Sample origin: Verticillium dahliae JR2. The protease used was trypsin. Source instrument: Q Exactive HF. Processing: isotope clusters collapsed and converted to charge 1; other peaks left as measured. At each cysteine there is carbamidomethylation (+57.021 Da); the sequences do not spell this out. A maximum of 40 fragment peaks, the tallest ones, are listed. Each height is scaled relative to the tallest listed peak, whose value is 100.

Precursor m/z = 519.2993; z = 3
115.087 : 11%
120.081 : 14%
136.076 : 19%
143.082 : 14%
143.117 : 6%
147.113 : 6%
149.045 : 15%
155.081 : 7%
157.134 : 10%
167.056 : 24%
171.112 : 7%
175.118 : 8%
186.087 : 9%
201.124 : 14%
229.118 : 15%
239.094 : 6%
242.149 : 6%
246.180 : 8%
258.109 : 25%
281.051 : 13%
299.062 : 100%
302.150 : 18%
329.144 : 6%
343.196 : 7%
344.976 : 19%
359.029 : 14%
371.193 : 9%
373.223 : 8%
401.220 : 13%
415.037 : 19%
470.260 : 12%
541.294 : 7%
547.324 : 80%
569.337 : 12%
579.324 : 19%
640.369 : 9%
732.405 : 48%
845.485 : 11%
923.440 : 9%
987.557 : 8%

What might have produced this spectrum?
  AADIVVAAIGQPGFVK	0.99

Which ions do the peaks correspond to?
y1 at 147.113; y2 at 246.180; y5 at 547.324; y7 at 732.405; y8 at 845.485; y10 at 987.557; b2 at 143.082; b3 at 258.109; b4 at 371.193; b5 at 470.260; b6 at 569.337; b7 at 640.369; a2 at 115.087; a4 at 343.196; int(VA-CO) at 143.117; int(PG) at 155.081; int(VA) at 171.112; int(GQ) at 186.087; int(DI-CO) at 201.124; int(DI) at 229.118; int(VAA) at 242.149; int(PGF) at 302.150; int(PGFV) at 401.220; immonium F at 120.081

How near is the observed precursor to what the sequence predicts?
With a calculated m/z of 519.2996, the error comes to -0.6 ppm.

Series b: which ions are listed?
b2, b3, b4, b5, b6 and b7.

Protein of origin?
C-1-tetrahydrofolate synthase, cytoplasmic (VDGE_01520, A0A444RVC0), residues 291 to 306 (not unique: other genes encoding it, 1).

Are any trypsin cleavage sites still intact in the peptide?
No, none.